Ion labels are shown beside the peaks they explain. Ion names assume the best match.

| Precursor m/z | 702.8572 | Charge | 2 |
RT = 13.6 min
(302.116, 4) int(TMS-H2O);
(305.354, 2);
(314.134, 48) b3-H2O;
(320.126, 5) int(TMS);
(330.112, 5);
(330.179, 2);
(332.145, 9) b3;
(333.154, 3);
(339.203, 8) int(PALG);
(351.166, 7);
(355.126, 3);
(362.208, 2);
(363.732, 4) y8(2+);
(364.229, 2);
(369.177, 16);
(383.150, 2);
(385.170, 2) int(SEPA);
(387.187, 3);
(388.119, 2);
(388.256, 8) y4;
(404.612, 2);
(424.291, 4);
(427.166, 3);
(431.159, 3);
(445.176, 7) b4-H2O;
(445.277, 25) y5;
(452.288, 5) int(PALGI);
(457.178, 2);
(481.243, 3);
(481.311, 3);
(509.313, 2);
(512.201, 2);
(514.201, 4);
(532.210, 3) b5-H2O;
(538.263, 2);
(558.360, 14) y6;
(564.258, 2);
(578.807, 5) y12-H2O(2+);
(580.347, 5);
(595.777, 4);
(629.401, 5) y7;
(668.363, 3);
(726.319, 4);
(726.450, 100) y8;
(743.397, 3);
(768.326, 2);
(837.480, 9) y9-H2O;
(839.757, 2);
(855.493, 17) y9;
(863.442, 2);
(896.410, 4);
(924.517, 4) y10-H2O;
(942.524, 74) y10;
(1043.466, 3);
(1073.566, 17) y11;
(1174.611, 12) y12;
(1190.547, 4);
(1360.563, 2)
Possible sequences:
1. ETTMSEPALGIGAK (confidence 99%)
Modified residues: none | Precursor mass error: +2.3 ppm

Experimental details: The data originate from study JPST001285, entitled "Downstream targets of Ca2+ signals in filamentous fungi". Mycelial lysates of GFP-tagged strains were immunoprecipitated with GFP-trap. Co-precipitated proteins were checked by SDS-PAGE and identified by LC-MS/MS on a Q Exactive. Conditions of this sample: organism: Aspergillus nidulans. The proteins underwent trypsin digestion. Spectra from Q Exactive, fragmentation method HCD.